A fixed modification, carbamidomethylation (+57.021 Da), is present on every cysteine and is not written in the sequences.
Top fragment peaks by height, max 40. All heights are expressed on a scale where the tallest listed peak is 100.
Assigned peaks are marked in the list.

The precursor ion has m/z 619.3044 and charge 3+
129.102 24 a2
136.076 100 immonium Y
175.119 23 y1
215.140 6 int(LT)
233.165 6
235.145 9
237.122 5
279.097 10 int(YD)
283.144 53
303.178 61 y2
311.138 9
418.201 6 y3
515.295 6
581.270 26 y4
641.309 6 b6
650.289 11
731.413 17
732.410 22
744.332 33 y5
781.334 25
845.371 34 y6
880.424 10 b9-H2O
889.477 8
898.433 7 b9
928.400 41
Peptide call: GVEAHFGSLLTYYDQR (99%)
Mods: none
Formula: C84H122N22O26
Calculated monoisotopic mass: 1854.8901 Da
Precursor error: +0.7 ppm
Explained intensity: 62%
Backbone bonds with an ion: 8 of 15
Protein: RRM domain-containing protein (hrpu-2, G4SPY0)
Organism: Caenorhabditis elegans
Order not shown by the fragments: G1-F6, G7-L9

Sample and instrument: Sample: Caenorhabditis elegans. Young adult worms sonicated in PTS buffer; biotinylated proteins enriched on streptavidin agarose; reduced, alkylated, trypsin digested, detergent removed, C18 desalted. The sample: material: whole animals, neuronal proteins labelled by TurboID; genotype: pkc-1(nj3) loss of function; pan-neuronal TurboID; time: young adult; extract: streptavidin-enriched proteins, total peptides. enzyme=trypsin. Which instrument and fragmentation? Q Exactive HF and HCD.